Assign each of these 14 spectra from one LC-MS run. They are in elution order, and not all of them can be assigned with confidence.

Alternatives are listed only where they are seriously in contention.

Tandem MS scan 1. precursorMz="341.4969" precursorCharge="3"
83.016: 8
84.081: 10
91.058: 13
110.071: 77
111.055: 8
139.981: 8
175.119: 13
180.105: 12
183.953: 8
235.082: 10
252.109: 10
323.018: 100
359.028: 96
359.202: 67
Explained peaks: 175.119 y1, 359.202 y3, 180.105 y3++, 252.109 b2, 235.082 b2-NH3, 110.071 imm(H)
Proposed sequence: NHSTSHPSR
Reliability: 0.90
Monoisotopic mass: 1021.4690 Da
Share of listed intensity explained: 43%
Cleavages seen: 3 of 8
Species: Saccharomyces cerevisiae
Order not shown by the fragments: N1-H2, S3-H6, P7-S8

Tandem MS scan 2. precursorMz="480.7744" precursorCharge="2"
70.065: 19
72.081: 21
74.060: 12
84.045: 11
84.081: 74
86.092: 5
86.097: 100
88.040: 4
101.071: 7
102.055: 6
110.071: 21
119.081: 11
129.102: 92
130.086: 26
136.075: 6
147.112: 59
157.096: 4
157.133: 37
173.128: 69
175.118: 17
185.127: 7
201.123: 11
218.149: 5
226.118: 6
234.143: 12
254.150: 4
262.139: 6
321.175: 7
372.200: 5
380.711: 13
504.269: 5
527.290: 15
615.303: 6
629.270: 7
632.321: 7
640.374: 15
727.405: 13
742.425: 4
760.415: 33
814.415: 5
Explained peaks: 147.112 y1, 262.139 y2, 504.269 y4, 632.321 y5, 760.415 y6, 380.711 y6++, 201.123 b2, 814.415 b7, 129.102 y1-H2O, 130.086 y1-NH3, 615.303 y5-NH3, 372.200 y6-NH3++, 74.060 a1, 173.128 a2, 72.081 imm(V), 84.045 imm(E-H2O), 84.081 imm(K-NH3), 86.097 imm(L/I), 88.040 imm(D), 101.071 imm(Q), 102.055 imm(E)
Proposed sequence: TVKQEIDK
Reliability: 0.90
Monoisotopic mass: 959.5288 Da
Share of listed intensity explained: 73%
Cleavages seen: 5 of 7
Species: Saccharomyces cerevisiae
Order not shown by the fragments: T1-V2, E5-I6

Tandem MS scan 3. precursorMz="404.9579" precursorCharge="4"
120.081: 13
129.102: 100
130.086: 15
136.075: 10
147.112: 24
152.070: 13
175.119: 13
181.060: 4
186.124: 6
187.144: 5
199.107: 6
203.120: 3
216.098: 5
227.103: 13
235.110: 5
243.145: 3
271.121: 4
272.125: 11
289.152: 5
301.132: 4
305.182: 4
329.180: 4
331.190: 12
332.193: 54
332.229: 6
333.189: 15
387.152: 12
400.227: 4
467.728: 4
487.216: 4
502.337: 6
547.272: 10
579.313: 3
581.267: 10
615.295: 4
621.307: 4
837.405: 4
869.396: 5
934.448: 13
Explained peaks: 147.112 y1, 305.182 y3, 837.405 y8, 934.448 y9, 467.728 y9++, 216.098 b2, 329.180 b3, 129.102 y1-H2O, 130.086 y1-NH3, 333.189 b6-H2O++, 272.125 int PSS, 387.152 int PSSD
Proposed sequence: SQLKPEPSSDKDASK
Reliability: 0.90
Monoisotopic mass: 1615.8053 Da
Share of listed intensity explained: 48%
Cleavages seen: 6 of 14
Species: Saccharomyces cerevisiae
Order not shown by the fragments: S1-Q2, K4-E6, S8-D12, A13-S14

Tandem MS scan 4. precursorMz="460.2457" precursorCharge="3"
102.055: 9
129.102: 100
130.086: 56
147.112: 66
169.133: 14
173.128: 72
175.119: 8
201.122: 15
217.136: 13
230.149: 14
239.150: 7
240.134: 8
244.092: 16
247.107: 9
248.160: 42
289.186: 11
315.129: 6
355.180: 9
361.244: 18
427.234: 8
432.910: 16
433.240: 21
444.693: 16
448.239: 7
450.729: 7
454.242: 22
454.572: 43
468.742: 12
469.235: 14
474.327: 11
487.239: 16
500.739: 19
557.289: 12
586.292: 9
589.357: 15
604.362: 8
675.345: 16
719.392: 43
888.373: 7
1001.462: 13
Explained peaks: 147.112 y1, 248.160 y2, 361.244 y3, 474.327 y4, 589.357 y5, 129.102 y1-H2O, 130.086 y1-NH3, 230.149 y2-H2O, 239.150 b2-H2O, 240.134 b2-NH3, 888.373 b7-NH3, 444.693 b7-NH3++, 1001.462 b8-NH3, 500.739 b8-H2O++, 454.242 p-H2O+++, 454.572 p-NH3+++, 102.055 imm(E)
Proposed sequence: QKKEEM(+15.99)DLITK
Reliability: 0.99
Monoisotopic mass: 1377.7174 Da
Share of listed intensity explained: 56%
Cleavages seen: 5 of 10
Species: Saccharomyces cerevisiae
Order not shown by the fragments: Q1-M6

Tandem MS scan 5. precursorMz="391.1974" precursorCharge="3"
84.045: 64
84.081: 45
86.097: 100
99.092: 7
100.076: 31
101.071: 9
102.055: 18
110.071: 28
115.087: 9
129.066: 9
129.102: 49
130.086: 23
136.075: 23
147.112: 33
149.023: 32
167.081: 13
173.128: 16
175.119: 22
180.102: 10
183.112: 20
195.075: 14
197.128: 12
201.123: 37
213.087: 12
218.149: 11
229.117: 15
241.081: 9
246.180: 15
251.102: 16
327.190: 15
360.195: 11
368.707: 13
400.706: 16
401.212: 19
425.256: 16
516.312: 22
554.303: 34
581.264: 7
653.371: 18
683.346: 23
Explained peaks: 147.112 y1, 218.149 y2, 516.312 y5, 653.371 y6, 327.190 y6++, 400.706 y7++, 129.102 y1-H2O, 130.086 y1-NH3, 201.123 y2-NH3, 368.707 y7-CH4SO++, 241.081 b2-H2O, 102.055 a1, 84.045 imm(E-H2O), 84.081 imm(K-NH3), 86.097 imm(L/I), 101.071 imm(Q), 110.071 imm(H)
Proposed sequence: EEIM(+15.99)HGLQAK
Reliability: 0.99
Monoisotopic mass: 1170.5703 Da
Share of listed intensity explained: 57%
Cleavages seen: 5 of 9
Species: Saccharomyces cerevisiae
Order not shown by the fragments: E1-I3, G6-Q8

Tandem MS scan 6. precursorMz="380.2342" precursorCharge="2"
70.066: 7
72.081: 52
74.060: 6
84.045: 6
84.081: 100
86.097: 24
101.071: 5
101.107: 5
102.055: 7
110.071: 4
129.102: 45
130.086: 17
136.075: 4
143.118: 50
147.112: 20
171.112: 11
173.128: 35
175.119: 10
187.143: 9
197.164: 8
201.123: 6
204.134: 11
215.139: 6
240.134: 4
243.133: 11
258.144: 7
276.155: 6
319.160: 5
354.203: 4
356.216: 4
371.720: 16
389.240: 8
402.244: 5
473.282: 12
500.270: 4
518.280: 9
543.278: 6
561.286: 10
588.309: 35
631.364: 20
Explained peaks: 147.112 y1, 276.155 y2, 389.240 y3, 171.112 b2, 258.144 b3, 129.102 y1-H2O, 130.086 y1-NH3, 240.134 b3-H2O, 143.118 a2, 371.720 p-NH3++, 356.216 int LIE, 72.081 imm(V), 84.045 imm(E-H2O), 84.081 imm(K-NH3), 86.097 imm(L/I), 101.107 imm(K), 102.055 imm(E)
Proposed sequence: VASLIEK
Reliability: 0.60
Could also be: GLSLELK [0.40]
More than one sequence is compatible with the scan.

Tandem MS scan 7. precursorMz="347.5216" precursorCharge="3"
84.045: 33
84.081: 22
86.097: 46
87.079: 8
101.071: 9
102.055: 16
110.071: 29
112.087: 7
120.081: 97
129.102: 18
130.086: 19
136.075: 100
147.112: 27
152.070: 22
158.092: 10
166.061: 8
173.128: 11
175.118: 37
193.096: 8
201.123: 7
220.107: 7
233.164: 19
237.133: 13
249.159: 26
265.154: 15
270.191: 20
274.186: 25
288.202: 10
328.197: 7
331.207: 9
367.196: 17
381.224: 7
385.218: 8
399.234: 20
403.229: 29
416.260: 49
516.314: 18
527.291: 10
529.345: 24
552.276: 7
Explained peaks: 147.112 y1, 367.196 y3, 270.191 b2, 399.234 b3, 527.291 b4, 129.102 y1-H2O, 130.086 y1-NH3, 381.224 b3-H2O, 84.045 imm(E-H2O), 84.081 imm(K-NH3), 86.097 imm(L/I), 101.071 imm(Q), 102.055 imm(E), 112.087 imm(R-NH3), 120.081 imm(F), 136.075 imm(Y)
Proposed sequence: RLEQFGYK
Reliability: 0.99
Monoisotopic mass: 1039.5451 Da
Share of listed intensity explained: 54%
Cleavages seen: 5 of 7
Species: Saccharomyces cerevisiae
Order not shown by the fragments: R1-L2, G6-Y7

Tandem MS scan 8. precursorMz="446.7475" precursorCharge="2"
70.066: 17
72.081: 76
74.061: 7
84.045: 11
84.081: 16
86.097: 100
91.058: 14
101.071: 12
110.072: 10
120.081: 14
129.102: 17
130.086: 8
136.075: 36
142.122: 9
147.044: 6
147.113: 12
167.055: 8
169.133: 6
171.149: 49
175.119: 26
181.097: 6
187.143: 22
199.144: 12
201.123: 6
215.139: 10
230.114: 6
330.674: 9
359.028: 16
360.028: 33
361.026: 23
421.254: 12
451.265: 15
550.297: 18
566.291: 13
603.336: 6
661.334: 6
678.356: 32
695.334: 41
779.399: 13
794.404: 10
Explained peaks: 175.119 y1, 421.254 y3, 550.297 y4, 678.356 y5, 779.399 y6, 215.139 b2, 661.334 y5-NH3, 330.674 y5-H2O++, 187.143 a2, 230.114 int TQ, 72.081 imm(V), 74.061 imm(T), 84.045 imm(E-H2O), 86.097 imm(L/I), 101.071 imm(Q), 120.081 imm(F)
Proposed sequence: LTQEFVR
Reliability: 0.99
Monoisotopic mass: 891.4814 Da
Share of listed intensity explained: 49%
Cleavages seen: 5 of 6
Species: Saccharomyces cerevisiae
Order not shown by the fragments: F5-V6
Further peaks fit a co-eluting peptide: VVEDLYR, charge 2, m/z 447.24; its peaks: 199.144 b2, 451.265 y3, 566.291 y4, 695.334 y5, 794.404 y6

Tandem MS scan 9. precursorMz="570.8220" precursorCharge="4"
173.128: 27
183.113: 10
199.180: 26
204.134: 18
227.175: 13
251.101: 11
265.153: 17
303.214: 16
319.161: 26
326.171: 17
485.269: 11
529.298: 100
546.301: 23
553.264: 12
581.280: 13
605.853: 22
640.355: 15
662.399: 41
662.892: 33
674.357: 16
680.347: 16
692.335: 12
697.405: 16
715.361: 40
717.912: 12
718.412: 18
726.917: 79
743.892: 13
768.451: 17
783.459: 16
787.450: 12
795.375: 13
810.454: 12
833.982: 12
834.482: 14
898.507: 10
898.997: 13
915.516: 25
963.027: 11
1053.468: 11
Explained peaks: 303.214 y2, 546.301 y4, 674.357 y5, 605.853 y10++, 662.399 y11++, 726.917 y12++, 783.459 y13++, 833.982 y14++, 898.507 y15++, 963.027 y16++, 485.269 b4, 715.361 b6, 717.912 y12-H2O++, 640.355 b11-H2O++, 718.412 y12-H2O++ isotope, 834.482 y14++ isotope
Proposed sequence: LNKEETIELARPVLQQDRK
Reliability: 0.99
Monoisotopic mass: 2279.2597 Da
Share of listed intensity explained: 42%
Cleavages seen: 10 of 18
Species: Saccharomyces cerevisiae
Order not shown by the fragments: L1-K3, A10-L14, Q16-D17, R18-K19

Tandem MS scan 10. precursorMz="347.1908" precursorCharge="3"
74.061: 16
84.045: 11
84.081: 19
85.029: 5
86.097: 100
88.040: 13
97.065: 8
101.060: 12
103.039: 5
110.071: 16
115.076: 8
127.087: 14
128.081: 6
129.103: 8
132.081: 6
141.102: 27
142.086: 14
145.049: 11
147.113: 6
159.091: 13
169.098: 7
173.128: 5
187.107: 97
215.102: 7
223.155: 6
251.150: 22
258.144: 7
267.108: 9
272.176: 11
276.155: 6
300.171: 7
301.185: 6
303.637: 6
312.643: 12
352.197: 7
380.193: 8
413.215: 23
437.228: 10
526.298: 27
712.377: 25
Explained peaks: 147.113 y1, 74.061 y1++, 276.155 y2, 413.215 y3, 526.298 y4, 712.377 y5, 215.102 b2, 129.103 y1-H2O, 258.144 y2-H2O, 88.040 a1, 187.107 a2, 223.155 int LH-CO, 251.150 int LH, 267.108 int HE, 272.176 int IW-CO, 300.171 int IW, 380.193 int LHE, 437.228 int WLH, 84.045 imm(E-H2O), 84.081 imm(K-NH3), 86.097 imm(L/I), 110.071 imm(H), 159.091 imm(W)
Proposed sequence: DVIWLHEK
Reliability: 0.99
Monoisotopic mass: 1038.5498 Da
Share of listed intensity explained: 75%
Cleavages seen: 6 of 7
Species: Saccharomyces cerevisiae
Order not shown by the fragments: D1-V2

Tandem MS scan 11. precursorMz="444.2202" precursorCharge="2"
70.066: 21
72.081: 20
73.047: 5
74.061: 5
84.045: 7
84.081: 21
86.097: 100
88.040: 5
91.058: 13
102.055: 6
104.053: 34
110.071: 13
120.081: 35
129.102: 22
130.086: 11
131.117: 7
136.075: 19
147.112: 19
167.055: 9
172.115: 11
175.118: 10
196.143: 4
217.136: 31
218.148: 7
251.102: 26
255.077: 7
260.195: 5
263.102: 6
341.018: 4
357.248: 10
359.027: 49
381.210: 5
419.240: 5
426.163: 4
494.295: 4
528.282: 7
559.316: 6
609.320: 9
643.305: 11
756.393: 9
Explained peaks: 147.112 y1, 218.148 y2, 381.210 y3, 528.282 y4, 643.305 y5, 756.393 y6, 129.102 y1-H2O, 130.086 y1-NH3, 217.136 a2, 263.102 int DF, 426.163 int DFY, 84.081 imm(K-NH3), 86.097 imm(L/I), 88.040 imm(D), 104.053 imm(M), 120.081 imm(F), 136.075 imm(Y)
Proposed sequence: MLDFYAK
Reliability: 0.99
Monoisotopic mass: 886.4259 Da
Share of listed intensity explained: 57%
Cleavages seen: 6 of 6
Species: Saccharomyces cerevisiae
Order not shown by the fragments: none

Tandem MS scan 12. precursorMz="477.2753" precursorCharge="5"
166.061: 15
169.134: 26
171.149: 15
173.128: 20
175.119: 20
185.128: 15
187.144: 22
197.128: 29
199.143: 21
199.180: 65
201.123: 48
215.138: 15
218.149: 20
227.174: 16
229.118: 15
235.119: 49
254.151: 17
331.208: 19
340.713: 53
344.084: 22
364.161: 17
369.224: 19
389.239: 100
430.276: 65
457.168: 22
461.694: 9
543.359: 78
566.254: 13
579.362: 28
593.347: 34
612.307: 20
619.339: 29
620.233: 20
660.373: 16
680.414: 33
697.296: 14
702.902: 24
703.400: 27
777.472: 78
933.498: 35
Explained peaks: 175.119 y1, 331.208 y3, 430.276 y4, 543.359 y5, 680.414 y6, 340.713 y6++, 777.472 y7, 389.239 y7++, 227.174 b2, 199.180 a2, 169.134 int VP-CO, 171.149 int VV-CO, 173.128 int TV-CO, 197.128 int VP, 199.143 int VV, 201.123 int TV, 229.118 int ID, 235.119 int PH
Proposed sequence: LIEHEKIDLNTTVVPHIVVGR
Reliability: 0.90
Monoisotopic mass: 2381.3431 Da
Share of listed intensity explained: 62%
Cleavages seen: 7 of 20
Species: Saccharomyces cerevisiae
Order not shown by the fragments: E3-V14, V19-G20

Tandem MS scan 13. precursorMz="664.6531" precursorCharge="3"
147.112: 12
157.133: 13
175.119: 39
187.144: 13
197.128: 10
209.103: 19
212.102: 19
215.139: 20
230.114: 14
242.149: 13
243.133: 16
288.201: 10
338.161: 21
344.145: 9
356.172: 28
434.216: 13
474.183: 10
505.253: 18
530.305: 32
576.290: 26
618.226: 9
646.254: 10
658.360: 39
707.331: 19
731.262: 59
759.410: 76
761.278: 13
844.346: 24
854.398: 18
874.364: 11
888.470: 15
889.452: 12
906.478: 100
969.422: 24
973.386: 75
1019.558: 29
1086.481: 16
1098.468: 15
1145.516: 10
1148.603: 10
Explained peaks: 175.119 y1, 288.201 y2, 530.305 y4, 658.360 y5, 759.410 y6, 906.478 y7, 1019.558 y8, 1148.603 y9, 209.103 b2, 356.172 b3, 731.262 b6, 844.346 b7, 973.386 b8, 1086.481 b9, 888.470 y7-H2O, 889.452 y7-NH3, 338.161 b3-H2O, 212.102 int TQ-H2O, 215.139 int EL-CO, 230.114 int TQ, 242.149 int QL, 243.133 int EL, 618.226 int PC(+45.99)ELE
Proposed sequence: HAFPC(+45.99)ELEIFTQNQLR
Reliability: 0.99
Monoisotopic mass: 1990.9393 Da
Share of listed intensity explained: 74%
Cleavages seen: 11 of 15
Species: Saccharomyces cerevisiae
Order not shown by the fragments: H1-A2, P4-E6, N13-Q14

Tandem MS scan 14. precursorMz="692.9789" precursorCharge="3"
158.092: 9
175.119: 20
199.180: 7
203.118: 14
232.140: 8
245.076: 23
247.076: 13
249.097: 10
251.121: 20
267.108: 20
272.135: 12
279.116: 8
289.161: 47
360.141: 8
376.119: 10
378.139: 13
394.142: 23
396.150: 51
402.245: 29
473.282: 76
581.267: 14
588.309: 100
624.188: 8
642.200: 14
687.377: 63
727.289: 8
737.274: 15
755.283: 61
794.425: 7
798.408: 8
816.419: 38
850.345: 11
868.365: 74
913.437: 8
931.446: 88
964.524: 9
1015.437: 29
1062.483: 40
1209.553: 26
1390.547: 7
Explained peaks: 175.119 y1, 232.140 y2, 289.161 y3, 402.245 y4, 473.282 y5, 588.309 y6, 687.377 y7, 816.419 y8, 931.446 y9, 1062.483 y10, 1209.553 y11, 267.108 b2, 396.150 b3, 642.200 b5, 755.283 b6, 868.365 b7, 1015.437 b8, 1390.547 b11, 158.092 y1-NH3, 272.135 y3-NH3, 798.408 y8-H2O, 913.437 y9-H2O, 249.097 b2-H2O, 624.188 b5-H2O, 737.274 b6-H2O, 727.289 a6, 245.076 int DE, 247.076 int MD, 251.121 int FM-CO, 279.116 int FM, 360.141 int PC(+45.99)I, 376.119 int MDE, 394.142 int FMD
Proposed sequence: EHEPC(+45.99)IIFMDEVDAIGGR
Reliability: 0.99
Monoisotopic mass: 2075.9115 Da
Share of listed intensity explained: 93%
Cleavages seen: 15 of 17
Species: Saccharomyces cerevisiae
Order not shown by the fragments: E1-H2, P4-C5

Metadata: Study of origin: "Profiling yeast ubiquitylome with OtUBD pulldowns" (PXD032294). Material from Saccharomyces cerevisiae was analysed. The sample: material: whole cell lysate, affinity pulldown eluate; medium: YPD; time: mid-exponential phase. Enzyme used for proteolysis: trypsin. The peptides were measured on Q Exactive.